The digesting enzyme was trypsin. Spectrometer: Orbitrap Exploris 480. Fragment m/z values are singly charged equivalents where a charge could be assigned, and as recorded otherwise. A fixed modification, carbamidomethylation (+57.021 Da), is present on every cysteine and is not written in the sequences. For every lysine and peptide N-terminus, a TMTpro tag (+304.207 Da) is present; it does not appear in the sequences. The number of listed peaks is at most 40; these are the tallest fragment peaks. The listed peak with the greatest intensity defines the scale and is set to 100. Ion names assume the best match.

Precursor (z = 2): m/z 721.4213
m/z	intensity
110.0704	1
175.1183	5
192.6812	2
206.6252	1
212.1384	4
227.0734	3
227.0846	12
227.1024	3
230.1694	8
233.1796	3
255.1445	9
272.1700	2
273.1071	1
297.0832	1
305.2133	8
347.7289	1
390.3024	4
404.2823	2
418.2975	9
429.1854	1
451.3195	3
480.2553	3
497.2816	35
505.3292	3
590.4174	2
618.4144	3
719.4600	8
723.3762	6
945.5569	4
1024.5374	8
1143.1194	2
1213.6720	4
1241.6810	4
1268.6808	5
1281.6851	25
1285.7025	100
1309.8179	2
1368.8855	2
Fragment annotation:
y1 +R 175.1183
y2 +P 272.1700
y5 +PGA 497.2816
y7 +PE 723.3762
y10 +SLT 1024.5374
b1 +I 418.2975
b2 +S 505.3292
b3 +L 618.4144
b4 +T 719.4600
b6 +PE 945.5569
y2-NH3 255.1445
y5-NH3 480.2553
a1 390.3024
a3 590.4174
whole tag 305.2133
ID: ISLTPEPGAPR
Match probability: 99%
Mass error: +1.3 ppm; Bonds covered: 7 of 10; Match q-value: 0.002; Neutral mass: 1440.828 Da